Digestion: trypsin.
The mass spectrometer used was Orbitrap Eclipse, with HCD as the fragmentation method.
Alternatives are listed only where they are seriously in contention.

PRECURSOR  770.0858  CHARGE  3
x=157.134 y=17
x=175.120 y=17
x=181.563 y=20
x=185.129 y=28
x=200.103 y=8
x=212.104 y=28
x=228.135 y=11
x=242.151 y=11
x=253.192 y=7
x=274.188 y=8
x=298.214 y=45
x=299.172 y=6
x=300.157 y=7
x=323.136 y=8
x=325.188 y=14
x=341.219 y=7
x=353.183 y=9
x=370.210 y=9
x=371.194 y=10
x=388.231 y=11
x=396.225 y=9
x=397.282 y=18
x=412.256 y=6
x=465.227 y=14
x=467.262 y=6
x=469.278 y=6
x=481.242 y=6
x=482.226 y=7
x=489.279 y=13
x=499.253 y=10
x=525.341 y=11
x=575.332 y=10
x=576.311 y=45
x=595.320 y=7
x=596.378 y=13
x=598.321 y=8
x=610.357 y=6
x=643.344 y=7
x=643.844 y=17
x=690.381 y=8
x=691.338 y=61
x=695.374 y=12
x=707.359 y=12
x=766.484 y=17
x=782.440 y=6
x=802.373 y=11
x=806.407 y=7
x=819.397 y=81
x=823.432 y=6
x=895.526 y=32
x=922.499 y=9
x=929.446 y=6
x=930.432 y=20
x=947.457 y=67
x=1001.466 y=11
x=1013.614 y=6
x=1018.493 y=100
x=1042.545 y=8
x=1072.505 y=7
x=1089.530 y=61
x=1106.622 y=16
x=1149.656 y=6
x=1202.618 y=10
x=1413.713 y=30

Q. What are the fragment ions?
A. 157.134 = a2, 175.120 = y1, 185.129 = b2, 200.103 = int(QA), 212.104 = int(PN), 228.135 = int(VQ), 242.151 = int(AK[+42.0106]), 274.188 = y2, 298.214 = b3, 299.172 = int(VQA), 300.157 = int(K[+42.0106]E), 325.188 = int(PNL), 341.219 = int(IVQ), 353.183 = int(AK[+42.0106]E-H2O), 370.210 = int(QAK[+42.0106]), 371.194 = int(AK[+42.0106]E), 388.231 = y3, 396.225 = int(PNLA), 397.282 = b4, 412.256 = int(IVQA), 465.227 = y8-H2O 2+, 467.262 = int(PNLAA), 469.278 = int(VQAK[+42.0106]), 489.279 = y4, 499.253 = int(QAK[+42.0106]E), 525.341 = b5, 576.311 = y5, 595.320 = int(PNLAAQ), 596.378 = b6, 610.357 = b11 2+, 691.338 = y6, 707.359 = y13 2+, 766.484 = b7, 802.373 = y7-NH3, 819.397 = y7, 895.526 = b8, 929.446 = y8-H2O, 930.432 = y8-NH3, 947.457 = y8, 1001.466 = y9-NH3, 1018.493 = y9, 1072.505 = y10-NH3, 1089.530 = y10, 1106.622 = b10, 1202.618 = y11, 1413.713 = y13

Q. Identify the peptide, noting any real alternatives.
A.
#1 ALIVQAK[+42.0106]EPNLAAQQDSTNVR - firm, 99%

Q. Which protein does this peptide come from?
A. Proteasome component ECM29 (ECM29, P38737), residues 79 to 99.

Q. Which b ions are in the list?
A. b2, b3, b4, b5, b6, b7, b8, b10 and b11.